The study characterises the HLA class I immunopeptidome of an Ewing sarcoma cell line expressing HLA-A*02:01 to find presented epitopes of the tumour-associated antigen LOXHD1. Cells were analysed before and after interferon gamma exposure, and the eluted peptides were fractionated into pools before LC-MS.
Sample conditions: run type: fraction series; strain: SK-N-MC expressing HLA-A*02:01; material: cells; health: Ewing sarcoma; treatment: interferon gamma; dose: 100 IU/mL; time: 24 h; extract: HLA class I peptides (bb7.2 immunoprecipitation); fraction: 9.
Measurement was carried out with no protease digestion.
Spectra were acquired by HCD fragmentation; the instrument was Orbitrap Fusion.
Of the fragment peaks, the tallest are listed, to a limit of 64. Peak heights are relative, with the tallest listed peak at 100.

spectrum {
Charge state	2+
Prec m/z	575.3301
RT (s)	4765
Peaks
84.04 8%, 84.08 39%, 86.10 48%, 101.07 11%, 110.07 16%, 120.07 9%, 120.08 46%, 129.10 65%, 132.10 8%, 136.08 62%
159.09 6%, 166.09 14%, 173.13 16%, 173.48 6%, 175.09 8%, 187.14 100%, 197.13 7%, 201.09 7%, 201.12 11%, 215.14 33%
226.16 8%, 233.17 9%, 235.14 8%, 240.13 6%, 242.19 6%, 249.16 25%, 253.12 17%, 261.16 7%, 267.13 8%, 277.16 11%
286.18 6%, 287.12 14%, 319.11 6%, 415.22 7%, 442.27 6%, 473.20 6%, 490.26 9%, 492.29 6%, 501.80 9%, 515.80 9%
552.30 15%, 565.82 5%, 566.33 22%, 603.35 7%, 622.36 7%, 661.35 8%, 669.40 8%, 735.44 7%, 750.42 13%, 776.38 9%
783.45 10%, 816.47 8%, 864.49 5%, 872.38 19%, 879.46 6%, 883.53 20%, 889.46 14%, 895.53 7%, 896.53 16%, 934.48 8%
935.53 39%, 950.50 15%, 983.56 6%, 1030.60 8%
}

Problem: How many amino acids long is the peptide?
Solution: Residues: 10.

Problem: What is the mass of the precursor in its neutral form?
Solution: 1148.646 Da; that is (m/z − 1.00728) times 2.

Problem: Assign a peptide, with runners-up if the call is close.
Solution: TIAEIKNLFT - 99%

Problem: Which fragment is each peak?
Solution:
84.04	Imm-E-H2O
84.08	Imm-K-NH3
86.10	Imm-L/I
120.07	y1
120.08	Imm-F
187.14	a2
197.13	b2-H2O
215.14	b2
267.13	y2
286.18	b3
415.22	b4
442.27	b8++
515.80	b9++
566.33	precursor-H2O++
622.36	y5
735.44	y6
864.49	y7
883.53	b8
935.53	y8
1030.60	b9
Probable second peptide in the scan: SLAEFISERV (2+, m/z 575.81): b2 201.12, y4 490.26, y5 603.35, y6 750.42, y7 879.46, y8 950.50